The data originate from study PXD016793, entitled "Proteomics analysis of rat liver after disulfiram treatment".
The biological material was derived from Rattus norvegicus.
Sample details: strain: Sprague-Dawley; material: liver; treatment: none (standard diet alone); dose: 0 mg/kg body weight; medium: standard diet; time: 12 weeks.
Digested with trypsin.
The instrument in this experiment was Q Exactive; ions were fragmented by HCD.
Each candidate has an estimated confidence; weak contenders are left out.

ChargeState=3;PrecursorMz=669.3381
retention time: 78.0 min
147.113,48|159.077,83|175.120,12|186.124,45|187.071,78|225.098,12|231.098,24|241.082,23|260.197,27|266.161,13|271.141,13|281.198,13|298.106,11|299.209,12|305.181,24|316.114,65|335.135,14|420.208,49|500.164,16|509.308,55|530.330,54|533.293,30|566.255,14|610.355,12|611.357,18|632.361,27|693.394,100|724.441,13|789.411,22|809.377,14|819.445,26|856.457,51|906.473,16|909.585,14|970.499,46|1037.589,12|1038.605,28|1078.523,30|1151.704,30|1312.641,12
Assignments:
m/z 147.113: y1
m/z 260.197: y2
m/z 530.330: y5
m/z 693.394: y6
m/z 856.457: y7
m/z 970.499: y8
m/z 789.411: y13(2+)
m/z 187.071: b2
m/z 316.114: b3
m/z 566.255: b5
m/z 809.377: b7
m/z 298.106: b3-18
m/z 159.077: a2
m/z 266.161: HK internal
m/z 271.141: GNV internal
m/z 335.135: YGN internal
Matches:
1. DAEIHKDVQNYYGNVLK, near certain, 99%
Mods: none; Calculated monoisotopic mass: 2004.9905 Da; Precursor mass error: +1.0 ppm; Matched intensity: 54%; Bond coverage: 11 of 16; From protein: Arsenite methyltransferase (As3mt, Q8VHT6); Residues: 6-22